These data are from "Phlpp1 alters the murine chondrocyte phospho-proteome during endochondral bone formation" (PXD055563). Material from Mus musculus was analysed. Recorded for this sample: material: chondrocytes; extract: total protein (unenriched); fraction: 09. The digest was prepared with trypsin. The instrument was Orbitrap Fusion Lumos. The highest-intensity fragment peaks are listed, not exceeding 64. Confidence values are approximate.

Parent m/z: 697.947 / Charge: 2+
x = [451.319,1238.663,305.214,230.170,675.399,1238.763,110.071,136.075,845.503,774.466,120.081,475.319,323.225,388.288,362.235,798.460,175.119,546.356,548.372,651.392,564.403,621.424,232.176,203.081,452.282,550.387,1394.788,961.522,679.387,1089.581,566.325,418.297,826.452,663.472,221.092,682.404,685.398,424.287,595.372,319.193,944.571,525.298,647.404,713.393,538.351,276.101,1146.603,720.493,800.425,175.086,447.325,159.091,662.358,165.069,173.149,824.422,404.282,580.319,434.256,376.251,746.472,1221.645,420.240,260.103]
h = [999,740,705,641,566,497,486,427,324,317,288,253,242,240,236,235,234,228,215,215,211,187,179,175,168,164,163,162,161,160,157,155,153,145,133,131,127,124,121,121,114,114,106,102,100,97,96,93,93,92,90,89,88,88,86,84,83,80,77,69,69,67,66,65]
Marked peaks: y1 +K(+304.21) 451.319; y2 +V 550.387; y3 +A 621.424; y4 +V 720.493; b1 +(+304.21)-G 362.235; b2 +L 475.319; b3 +A 546.356; b4 +E 675.399; b5 +V 774.466; b6 +A 845.503; b7 +V 944.571; a2 447.325; a4 647.404; a5 746.472; intact tag 305.214
Possible sequences:
- (+304.21)-GLAEVAVK(+304.21)	0.99
Modifications: a TMTpro tag on the N-terminus and a TMTpro tag on K8
Monoisotopic mass: 1393.8790 Da
Matched intensity: 33%
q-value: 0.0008